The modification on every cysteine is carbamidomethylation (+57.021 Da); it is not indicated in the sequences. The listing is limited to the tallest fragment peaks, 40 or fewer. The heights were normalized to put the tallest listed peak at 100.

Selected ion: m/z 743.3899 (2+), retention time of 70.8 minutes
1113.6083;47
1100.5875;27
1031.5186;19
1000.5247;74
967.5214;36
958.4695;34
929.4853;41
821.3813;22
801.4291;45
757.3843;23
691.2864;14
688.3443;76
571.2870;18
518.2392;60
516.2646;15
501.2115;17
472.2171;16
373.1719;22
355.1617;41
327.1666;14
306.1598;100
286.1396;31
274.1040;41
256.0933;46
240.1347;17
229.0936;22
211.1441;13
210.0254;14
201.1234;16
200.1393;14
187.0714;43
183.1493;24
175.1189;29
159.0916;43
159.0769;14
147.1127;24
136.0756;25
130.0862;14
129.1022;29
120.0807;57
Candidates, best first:
#1 DGTVLAQLGIPDMR (very high, 99%)
Modifications: none | Chemical formula: C63H108N18O21S | Calculated monoisotopic mass: 1484.7657 Da | Precursor mass error: -0.3 ppm | Share of listed intensity explained: 55% | Source protein: 1-deoxy-D-xylulose 5-phosphate reductoisomerase (dxr, A0A857DHU8) | Position in protein: 251-264 | Taxon: Dehalobacter restrictus
Marked peaks:
1113.6083;47 "y10"
1100.5875;27 "unassigned"
1031.5186;19 "unassigned"
1000.5247;74 "y9"
967.5214;36 "unassigned"
958.4695;34 "unassigned"
929.4853;41 "y8"
821.3813;22 "unassigned"
801.4291;45 "y7"
757.3843;23 "unassigned"
691.2864;14 "unassigned"
688.3443;76 "y6"
571.2870;18 "unassigned"
518.2392;60 "y4"
516.2646;15 "unassigned"
501.2115;17 "y4-NH3"
472.2171;16 "unassigned"
373.1719;22 "b4"
355.1617;41 "b4-H2O"
327.1666;14 "unassigned"
306.1598;100 "y2"
286.1396;31 "unassigned"
274.1040;41 "b3"
256.0933;46 "b3-H2O"
240.1347;17 "unassigned"
229.0936;22 "unassigned"
211.1441;13 "int(IP)"
210.0254;14 "unassigned"
201.1234;16 "int(TV)"
200.1393;14 "unassigned"
187.0714;43 "unassigned"
183.1493;24 "int(IP-CO)"
175.1189;29 "y1"
159.0916;43 "unassigned"
159.0769;14 "int(GT)"
147.1127;24 "unassigned"
136.0756;25 "unassigned"
130.0862;14 "unassigned"
129.1022;29 "unassigned"
120.0807;57 "unassigned"

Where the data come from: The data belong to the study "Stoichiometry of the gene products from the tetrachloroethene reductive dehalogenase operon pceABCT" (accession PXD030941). Derived from Dehalobacter restrictus. Proteolysis was carried out with trypsin. Spectra were acquired by HCD fragmentation; the instrument was Orbitrap Exploris 480.